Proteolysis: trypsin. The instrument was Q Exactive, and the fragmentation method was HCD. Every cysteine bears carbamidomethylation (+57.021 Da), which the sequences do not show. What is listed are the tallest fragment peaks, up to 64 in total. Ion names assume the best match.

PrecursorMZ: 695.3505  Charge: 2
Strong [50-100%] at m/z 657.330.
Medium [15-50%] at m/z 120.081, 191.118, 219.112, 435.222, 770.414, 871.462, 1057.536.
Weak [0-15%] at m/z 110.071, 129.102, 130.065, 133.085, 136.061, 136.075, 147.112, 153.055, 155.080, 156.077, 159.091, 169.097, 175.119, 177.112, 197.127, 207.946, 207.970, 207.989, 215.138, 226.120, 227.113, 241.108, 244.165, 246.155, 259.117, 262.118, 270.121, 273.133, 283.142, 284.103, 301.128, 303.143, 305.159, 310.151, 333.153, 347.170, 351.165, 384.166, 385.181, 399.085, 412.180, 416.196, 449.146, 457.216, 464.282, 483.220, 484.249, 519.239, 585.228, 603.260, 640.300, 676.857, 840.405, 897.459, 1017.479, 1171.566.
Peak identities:
y6 657.330
y8 871.462
y7 770.414
a2 191.118
immonium F 120.081
b2 219.112
y9 1057.536
b3 333.153
int. NW-CO 273.133
y2 246.155
y1 175.119
y6-NH3 640.300
immonium W 159.091
int. FN 262.118
int. PAN 283.142
int. NW 301.128
b5-NH3 603.260
int. TL 215.138
a3 305.159
int. PANE 412.180
y10 1171.566
int. PA 169.097
b4 519.239
int. TL-H2O 197.127
int. PANEA 483.220
Hits: {"AFNWTLPANEAR": "almost certain, 99%"}
Formula: C63H92N18O18 | Precursor error: +2.0 ppm | Share of listed intensity explained: 63% | Bond coverage: 7 of 11 | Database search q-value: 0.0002 | Residues whose order the peaks leave open: A1-F2, P7-E10